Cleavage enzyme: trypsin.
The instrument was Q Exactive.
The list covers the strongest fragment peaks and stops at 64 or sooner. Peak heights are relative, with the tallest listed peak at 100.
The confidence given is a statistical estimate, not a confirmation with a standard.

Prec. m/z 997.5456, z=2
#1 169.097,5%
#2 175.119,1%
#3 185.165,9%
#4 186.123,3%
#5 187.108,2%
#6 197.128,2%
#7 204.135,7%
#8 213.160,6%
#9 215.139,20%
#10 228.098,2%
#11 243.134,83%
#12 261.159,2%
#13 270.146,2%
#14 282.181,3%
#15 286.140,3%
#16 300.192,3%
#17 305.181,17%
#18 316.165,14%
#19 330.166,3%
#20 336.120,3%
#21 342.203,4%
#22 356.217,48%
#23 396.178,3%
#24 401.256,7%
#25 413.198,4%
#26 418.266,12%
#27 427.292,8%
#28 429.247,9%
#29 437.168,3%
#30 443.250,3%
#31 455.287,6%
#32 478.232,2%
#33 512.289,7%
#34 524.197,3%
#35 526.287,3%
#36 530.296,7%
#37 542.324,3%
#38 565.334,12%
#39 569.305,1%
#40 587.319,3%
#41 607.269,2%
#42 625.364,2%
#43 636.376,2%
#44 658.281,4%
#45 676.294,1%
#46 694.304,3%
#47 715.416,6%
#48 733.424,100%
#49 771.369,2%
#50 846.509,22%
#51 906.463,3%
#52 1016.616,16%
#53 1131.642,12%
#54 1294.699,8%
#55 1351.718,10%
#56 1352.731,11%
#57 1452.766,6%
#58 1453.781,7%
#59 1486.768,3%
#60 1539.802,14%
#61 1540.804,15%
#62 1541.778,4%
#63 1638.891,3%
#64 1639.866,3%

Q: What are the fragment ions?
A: {"204.14": "y2 +GK", "305.18": "y3 +T", "418.27": "y4 +L", "565.33": "y5 +F", "636.38": "y6 +A", "733.42": "y7 +P", "846.51": "y8 +I", "1016.62": "y10 +GI", "1131.64": "y11 +D", "1294.70": "y12 +Y", "1351.72": "y13 +G", "1452.77": "y14 +T", "1539.80": "y15 +S", "1638.89": "y16 +V", "243.13": "b2 +LE", "356.22": "b3 +L", "455.29": "b4 +V", "542.32": "b5 +S", "186.12": "y2-H2O", "187.11": "y2-NH3", "715.42": "y7-H2O", "625.36": "b6-H2O", "215.14": "a2", "427.29": "a4", "169.10": "int PA", "185.17": "int LV-CO", "213.16": "int LV", "261.16": "int FL", "282.18": "int IPA", "286.14": "int DGI", "300.19": "int LVS", "316.17": "int PAF", "336.12": "int GYD", "342.20": "int ELV", "429.25": "int IPAF", "437.17": "int TGYD", "530.30": "int PAFLT", "587.32": "int PAFLTG", "1352.73": "y13 iso1", "1453.78": "y14 iso1", "1540.80": "y15 iso1"}

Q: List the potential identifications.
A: LELVSTGYDGIIPAFLTGK
P(correct): 0.99